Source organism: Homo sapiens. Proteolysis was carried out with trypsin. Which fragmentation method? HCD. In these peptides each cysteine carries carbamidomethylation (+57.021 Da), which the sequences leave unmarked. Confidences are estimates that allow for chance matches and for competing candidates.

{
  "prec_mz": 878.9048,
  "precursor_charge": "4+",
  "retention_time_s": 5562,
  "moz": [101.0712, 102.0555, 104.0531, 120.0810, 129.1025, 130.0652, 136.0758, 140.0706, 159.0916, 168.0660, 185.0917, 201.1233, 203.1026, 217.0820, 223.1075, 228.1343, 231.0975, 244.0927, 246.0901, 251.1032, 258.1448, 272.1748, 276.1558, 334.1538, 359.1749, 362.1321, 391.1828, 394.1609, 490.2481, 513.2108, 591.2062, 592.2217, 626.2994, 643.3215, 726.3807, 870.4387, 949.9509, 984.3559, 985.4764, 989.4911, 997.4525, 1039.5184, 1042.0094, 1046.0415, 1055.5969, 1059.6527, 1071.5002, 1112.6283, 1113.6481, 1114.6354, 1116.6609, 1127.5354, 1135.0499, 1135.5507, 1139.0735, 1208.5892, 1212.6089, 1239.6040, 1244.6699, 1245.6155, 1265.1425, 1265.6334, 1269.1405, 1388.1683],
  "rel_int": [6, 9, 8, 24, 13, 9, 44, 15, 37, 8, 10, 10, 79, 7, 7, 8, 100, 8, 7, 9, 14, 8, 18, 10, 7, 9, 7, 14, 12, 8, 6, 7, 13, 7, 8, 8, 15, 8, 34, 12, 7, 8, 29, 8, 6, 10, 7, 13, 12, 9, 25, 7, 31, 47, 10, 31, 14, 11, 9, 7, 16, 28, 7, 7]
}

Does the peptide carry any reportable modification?
No, none to report.

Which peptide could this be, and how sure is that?
TEYSEENMLFWLACEELKAEANQHVVDEK
Probability correct: 0.99

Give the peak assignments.
101.07  immonium Q
102.06  immonium E
104.05  immonium M
120.08  immonium F
129.10  y1-H2O
136.08  immonium Y
159.09  immonium W
203.10  a2
217.08  internal SE
223.11  internal YS-CO
231.10  b2
244.09  internal EN
246.09  internal NM
251.10  internal YS
258.14  y2-H2O
276.16  y2
334.15  internal FW
359.17  internal NML
391.18  y3
394.16  b3
490.25  y4
592.22  b5-H2O
726.38  y6
949.95  y16 2+
984.36  b8
985.48  y17 2+
1039.52  y9
1042.01  y18 2+
1135.05  y19 2+
1135.55  y19 2+ 13C
1208.59  y20 2+
1239.60  y11
1265.14  y21 2+
1265.63  y21 2+ 13C

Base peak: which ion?
m/z 231.0975 is identified as b2, representing the first 2 residues (TE), charge 1+.